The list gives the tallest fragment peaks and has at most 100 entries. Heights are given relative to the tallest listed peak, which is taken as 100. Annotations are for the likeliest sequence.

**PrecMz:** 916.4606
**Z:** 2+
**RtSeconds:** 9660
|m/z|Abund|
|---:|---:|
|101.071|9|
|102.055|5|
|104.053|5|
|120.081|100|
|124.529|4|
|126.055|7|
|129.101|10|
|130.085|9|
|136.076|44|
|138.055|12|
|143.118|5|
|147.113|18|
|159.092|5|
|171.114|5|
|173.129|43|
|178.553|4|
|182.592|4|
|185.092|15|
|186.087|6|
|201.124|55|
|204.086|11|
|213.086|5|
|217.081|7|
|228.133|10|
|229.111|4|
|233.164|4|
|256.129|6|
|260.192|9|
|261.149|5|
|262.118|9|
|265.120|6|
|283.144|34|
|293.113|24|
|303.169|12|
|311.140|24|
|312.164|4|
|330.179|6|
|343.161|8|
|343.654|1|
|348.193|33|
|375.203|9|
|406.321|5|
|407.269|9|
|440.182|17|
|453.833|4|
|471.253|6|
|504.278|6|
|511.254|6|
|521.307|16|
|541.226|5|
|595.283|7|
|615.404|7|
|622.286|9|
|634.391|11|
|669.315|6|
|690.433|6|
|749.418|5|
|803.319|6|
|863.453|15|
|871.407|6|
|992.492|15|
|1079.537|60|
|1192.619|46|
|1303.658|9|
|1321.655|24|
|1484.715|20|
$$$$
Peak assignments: 147.11 [y1 +K] | 260.19 [y2 +I] | 407.27 [y3 +F] | 521.31 [y4 +N] | 634.39 [y5 +L] | 749.42 [y6 +D] | 863.45 [y7 +N] | 992.49 [y8 +E] | 1079.54 [y9 +S] | 1192.62 [y10 +L] | 1321.66 [y11 +E] | 1484.72 [y12 +Y] | 201.12 [b2 +SL] | 348.19 [b3 +F] | 511.25 [b4 +Y] | 129.10 [y1-18] | 130.09 [y1-17] | 504.28 [y4-17] | 1303.66 [y11-18] | 330.18 [b3-18] | 622.29 [b5-18] | 173.13 [a2] | 217.08 [internal-SE] | 228.13 [internal-LN] | 262.12 [internal-NF] | 265.12 [internal-YE-28] | 283.14 [internal-FY-28] | 293.11 [internal-YE] | 311.14 [internal-FY] | 343.16 [internal-NDL] | 375.20 [internal-LNF] | 440.18 [internal-FYE] | 102.06 [imm. E] | 120.08 [imm. F] | 136.08 [imm. Y]
Likeliest peptide: SLFYELSENDLNFIK, very strong, 99%
PTMs: none; Molecular formula: C85H126N18O27; Mass error: +1.5 ppm; Cleavages seen: 13 of 14; Protein: Elongation factor 2 (EEF2, P13639); Neutral mass: 1830.907 Da

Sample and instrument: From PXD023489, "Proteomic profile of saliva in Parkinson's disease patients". The analysed material came from Homo sapiens. Saliva in urea buffer, reduced with TCEP, alkylated with IAA, SP3 bead cleanup, trypsin/Lys-C digestion; nanoAcquity BEH C18 nanoLC (160 min gradient) coupled to Q Exactive, data-dependent top-12, label-free. Conditions of this sample: material: saliva. Enzymatic digestion was performed using trypsin. The instrument in this experiment was Q Exactive.